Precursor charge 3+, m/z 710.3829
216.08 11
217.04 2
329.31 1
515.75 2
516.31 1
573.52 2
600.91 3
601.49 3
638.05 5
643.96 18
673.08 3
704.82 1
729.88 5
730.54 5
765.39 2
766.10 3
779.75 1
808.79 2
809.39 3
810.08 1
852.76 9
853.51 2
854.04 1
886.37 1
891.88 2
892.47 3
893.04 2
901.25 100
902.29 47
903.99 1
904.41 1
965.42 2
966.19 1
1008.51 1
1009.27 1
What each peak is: 573.52: y10++, 729.88: y13++, 809.39: y15++, 852.76: y16++, 901.25: y17++, 643.96: y18+++
Peptide matches:
* ISKPSSAPSEDRIFASPLAR (99%)
Chemical formula: C93H153N27O30
Precursor mass error: -0.4 ppm
Share of listed intensity explained: 55%
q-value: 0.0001
Stretches of unproven order: I1-S2, S6-A7, P8-E10, D11-R20

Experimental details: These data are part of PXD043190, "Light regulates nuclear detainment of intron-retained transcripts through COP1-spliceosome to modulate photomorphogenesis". The origin of the sample is Arabidopsis thaliana. Conditions of this sample: genotype: DCS5 overexpression (YFP tag); treatment: immunoprecipitation bait DCS5 (YFP tag). Proteins were proteolysed with trypsin. Spectra were acquired by HCD fragmentation; the instrument was Orbitrap Fusion. Low-resolution MS/MS; allow 0.5 m/z on fragment masses.